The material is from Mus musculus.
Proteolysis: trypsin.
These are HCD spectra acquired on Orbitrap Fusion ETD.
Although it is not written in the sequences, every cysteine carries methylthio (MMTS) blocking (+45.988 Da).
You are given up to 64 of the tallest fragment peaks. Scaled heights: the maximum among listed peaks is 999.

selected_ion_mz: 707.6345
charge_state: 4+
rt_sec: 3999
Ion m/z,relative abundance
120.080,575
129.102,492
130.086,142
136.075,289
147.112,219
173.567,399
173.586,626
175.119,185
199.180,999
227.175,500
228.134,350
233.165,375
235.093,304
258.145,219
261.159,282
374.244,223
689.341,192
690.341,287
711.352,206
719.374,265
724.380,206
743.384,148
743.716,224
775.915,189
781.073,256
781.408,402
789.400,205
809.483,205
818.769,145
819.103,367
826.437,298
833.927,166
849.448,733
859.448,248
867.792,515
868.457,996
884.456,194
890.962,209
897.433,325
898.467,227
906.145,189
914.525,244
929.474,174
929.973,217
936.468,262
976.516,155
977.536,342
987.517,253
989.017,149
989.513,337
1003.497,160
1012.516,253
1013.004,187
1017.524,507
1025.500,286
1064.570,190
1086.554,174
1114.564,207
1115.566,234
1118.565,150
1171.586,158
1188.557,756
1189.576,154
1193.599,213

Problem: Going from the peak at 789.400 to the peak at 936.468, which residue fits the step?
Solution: The interval measures 147.068 and matches phenylalanine (F), residue mass 147.068.

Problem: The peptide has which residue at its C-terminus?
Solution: K, that is, lysine.

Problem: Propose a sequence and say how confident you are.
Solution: LLFILGHGPLTSEQKEKFAELAEEK (prob. 0.99)

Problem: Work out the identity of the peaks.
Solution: immonium F (120.080), y1-H2O (129.102), y1-NH3 (130.086), y1 (147.112), a2 (199.180), b2 (227.175), y2-H2O (258.145), b3 (374.244), y20+++ (743.384), y20+++ 13C (743.716), y21+++ (781.073), y21+++ 13C (781.408), y7 (789.400), y22+++ (818.769), y22+++ 13C (819.103), y23+++ (867.792), y8 (936.468), y17++ (989.017), y17++ 13C (989.513), y18++ (1017.524), y9 (1064.570), y20++ (1114.564), y10 (1193.599)